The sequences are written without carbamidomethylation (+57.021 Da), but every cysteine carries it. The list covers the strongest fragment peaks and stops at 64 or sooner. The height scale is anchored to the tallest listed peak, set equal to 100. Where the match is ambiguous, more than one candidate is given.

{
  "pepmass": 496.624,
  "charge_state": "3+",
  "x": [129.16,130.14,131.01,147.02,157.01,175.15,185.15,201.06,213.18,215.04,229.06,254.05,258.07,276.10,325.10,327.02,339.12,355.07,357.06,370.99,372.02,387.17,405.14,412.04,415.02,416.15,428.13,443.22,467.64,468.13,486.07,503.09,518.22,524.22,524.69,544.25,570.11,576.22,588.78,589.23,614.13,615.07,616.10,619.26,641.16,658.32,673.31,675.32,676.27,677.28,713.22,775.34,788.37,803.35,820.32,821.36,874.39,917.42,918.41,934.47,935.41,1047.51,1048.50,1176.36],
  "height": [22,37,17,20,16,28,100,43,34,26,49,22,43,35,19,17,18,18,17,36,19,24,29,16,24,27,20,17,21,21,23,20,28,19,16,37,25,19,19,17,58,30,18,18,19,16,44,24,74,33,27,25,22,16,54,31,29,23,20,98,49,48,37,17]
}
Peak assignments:
| m/z | ion |
|---|---|
| 157.01 | y1-H2O |
| 175.15 | y1 |
| 185.15 | a2 |
| 213.18 | b2 |
| 416.15 | y3 |
| 467.64 | y7++ |
| 524.22 | y8++ |
| 544.25 | y4 |
| 588.78 | y9++ |
| 673.31 | y5 |
| 803.35 | y6-NH3 |
| 820.32 | y6 |
| 821.36 | y6 isotope |
| 917.42 | y7-NH3 |
| 934.47 | y7 |
| 935.41 | y7 isotope |
| 1047.51 | y8 |
| 1048.50 | y8 isotope |
Candidates:
1. VLVEINFEQLKR [99%]
PTMs: none
Chemical formula: C68H114N18O19
Matched intensity: 37%
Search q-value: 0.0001
Protein's organism: Trichodesmium erythraeum
Neutral mass: 1486.850 Da

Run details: Sample species: Trichodesmium erythraeum IMS101. The protease used was trypsin. The measurements were made on Orbitrap Fusion. Fragment tolerance: 0.5 m/z.